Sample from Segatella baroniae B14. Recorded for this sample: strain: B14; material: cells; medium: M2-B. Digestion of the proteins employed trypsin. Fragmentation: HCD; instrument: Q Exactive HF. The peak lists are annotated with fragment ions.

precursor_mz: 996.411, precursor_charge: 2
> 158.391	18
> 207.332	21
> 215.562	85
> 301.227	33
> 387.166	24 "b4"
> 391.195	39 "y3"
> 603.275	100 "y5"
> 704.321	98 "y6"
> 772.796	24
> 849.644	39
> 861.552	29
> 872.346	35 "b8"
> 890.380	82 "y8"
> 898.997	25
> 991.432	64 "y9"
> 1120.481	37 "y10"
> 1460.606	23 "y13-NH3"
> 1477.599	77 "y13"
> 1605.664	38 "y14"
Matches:
  NGNTQNS(fo)QETGETPDSER | toss-up
Neutral mass: 1990.807 Da